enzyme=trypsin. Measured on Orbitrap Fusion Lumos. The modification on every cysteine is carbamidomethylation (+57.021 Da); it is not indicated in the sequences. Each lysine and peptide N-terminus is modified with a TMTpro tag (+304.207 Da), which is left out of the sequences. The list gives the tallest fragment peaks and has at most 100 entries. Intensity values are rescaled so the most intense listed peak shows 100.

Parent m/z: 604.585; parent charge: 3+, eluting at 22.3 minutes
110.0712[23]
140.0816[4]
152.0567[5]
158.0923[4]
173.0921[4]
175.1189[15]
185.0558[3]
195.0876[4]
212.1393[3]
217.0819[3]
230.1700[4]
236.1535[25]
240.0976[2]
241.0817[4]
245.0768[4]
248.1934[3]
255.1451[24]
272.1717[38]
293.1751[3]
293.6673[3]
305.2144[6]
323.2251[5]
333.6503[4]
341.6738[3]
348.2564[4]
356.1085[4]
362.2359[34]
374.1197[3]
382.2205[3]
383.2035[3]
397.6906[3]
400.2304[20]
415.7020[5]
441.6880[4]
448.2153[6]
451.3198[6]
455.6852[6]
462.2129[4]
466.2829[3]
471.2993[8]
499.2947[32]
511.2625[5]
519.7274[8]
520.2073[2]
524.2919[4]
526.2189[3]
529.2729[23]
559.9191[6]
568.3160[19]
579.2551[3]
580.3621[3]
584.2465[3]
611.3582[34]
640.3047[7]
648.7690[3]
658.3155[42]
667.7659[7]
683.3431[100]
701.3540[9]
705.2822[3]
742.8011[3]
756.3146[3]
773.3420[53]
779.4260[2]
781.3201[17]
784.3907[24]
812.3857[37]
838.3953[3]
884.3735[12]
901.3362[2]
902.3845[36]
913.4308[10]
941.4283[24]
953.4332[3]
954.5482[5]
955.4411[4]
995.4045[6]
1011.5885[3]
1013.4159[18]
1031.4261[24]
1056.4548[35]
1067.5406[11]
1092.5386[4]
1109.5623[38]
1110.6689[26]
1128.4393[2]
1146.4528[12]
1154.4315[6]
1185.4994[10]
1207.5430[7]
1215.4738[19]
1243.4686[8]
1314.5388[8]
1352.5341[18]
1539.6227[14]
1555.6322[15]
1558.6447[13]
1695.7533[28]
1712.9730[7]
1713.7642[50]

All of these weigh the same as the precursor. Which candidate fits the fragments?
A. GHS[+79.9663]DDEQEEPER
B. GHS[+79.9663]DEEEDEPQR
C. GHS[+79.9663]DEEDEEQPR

C, that is, GHS[+79.9663]DEEDEEQPR. Matching the b and y ions to the spectrum gives 7 for A, 13 for B and 16 for C.

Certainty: firm, 99%
Fragment assignments: 175.1189 = y1 | 272.1717 = y2 | 400.2304 = y3 | 529.2729 = y4 | 658.3155 = y5 | 773.3420 = y6 | 902.3845 = y7 | 1031.4261 = y8 | 1146.4528 = y9 | 362.2359 = b1 | 499.2947 = b2 | 333.6503 = b3(2+) | 781.3201 = b4 | 455.6852 = b5(2+) | 520.2073 = b6(2+) | 1154.4315 = b7 | 158.0923 = y1-NH3 | 255.1451 = y2-NH3 | 382.2205 = y3-H2O | 383.2035 = y3-NH3 | 511.2625 = y4-H2O | 640.3047 = y5-H2O | 756.3146 = y6-NH3 | 884.3735 = y7-H2O | 1013.4159 = y8-H2O | 1128.4393 = y9-H2O | 1215.4738 = y10-H3PO4 | 1352.5341 = y11-H3PO4 | 568.3160 = b3-H3PO4 | 683.3431 = b4-H3PO4 | 812.3857 = b5-H3PO4 | 941.4283 = b6-H3PO4 | 1056.4548 = b7-H3PO4 | 1185.4994 = b8-H3PO4 | 1314.5388 = b9-H3PO4 | 471.2993 = a2 | 217.0819 = int DE-CO | 245.0768 = int DE | 356.1085 = int DEE-H2O | 374.1197 = int DEE | 110.0712 = imm. H | 305.2144 = cleaved tag